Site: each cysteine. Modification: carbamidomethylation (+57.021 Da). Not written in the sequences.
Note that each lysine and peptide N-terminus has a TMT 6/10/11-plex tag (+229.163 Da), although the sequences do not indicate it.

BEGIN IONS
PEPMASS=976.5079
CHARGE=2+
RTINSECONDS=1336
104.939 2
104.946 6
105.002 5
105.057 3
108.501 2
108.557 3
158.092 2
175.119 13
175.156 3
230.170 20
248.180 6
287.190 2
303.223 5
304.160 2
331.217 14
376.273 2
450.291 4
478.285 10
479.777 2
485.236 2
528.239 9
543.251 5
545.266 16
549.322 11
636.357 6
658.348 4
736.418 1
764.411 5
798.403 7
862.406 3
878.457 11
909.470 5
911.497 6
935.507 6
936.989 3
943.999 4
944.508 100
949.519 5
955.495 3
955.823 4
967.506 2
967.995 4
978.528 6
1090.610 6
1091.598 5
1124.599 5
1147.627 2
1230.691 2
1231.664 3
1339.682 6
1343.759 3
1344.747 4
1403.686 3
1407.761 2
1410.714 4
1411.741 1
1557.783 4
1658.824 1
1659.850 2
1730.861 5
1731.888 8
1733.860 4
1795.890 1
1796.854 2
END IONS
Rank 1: TFASQNVIGM[+15.9949]LPGSER (0.99)
Calculated monoisotopic mass: 1951.0036 Da
Mass error: -1.2 ppm
Matched intensity: 67%
Cleavages seen: 12 of 15
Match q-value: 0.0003
Measured neutral mass: 1951.001 Da
Order not fixed by the main ion series: V7-I8, P12-S14
Interpreted peaks: y(1) 175.119; y(2) 304.160; y(5) 545.266; y(6) 658.348; y(8) 862.406; y(13) 1403.686; b(1) 331.217; b(2) 478.285; b(3) 549.322; b(4) 636.357; b(5) 764.411; b(6) 878.457; b(8) 1090.610; b(9) 1147.627; b(11) 1407.761; y(1)-NH3 158.092; y(5)-NH3 528.239; y(8)-CH4SO 798.403; y(9)-CH4SO 911.497; y(11)-CH4SO 1124.599; a(1) 303.223; a(2) 450.291; a(5) 736.418; prec-CH4SO++ 944.508; prec-H2O++ 967.506; prec-NH3++ 967.995; whole tag 230.170

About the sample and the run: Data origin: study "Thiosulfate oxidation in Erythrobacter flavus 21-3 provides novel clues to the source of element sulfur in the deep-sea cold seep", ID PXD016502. Sample species: Qipengyuania flava. Conditions of this sample: strain: 21-3; genome: CP032228; material: cells; genotype: wild type; medium: 2216E marine broth in artificial seawater. The digestion used trypsin. Instrument: Q Exactive Plus, HCD.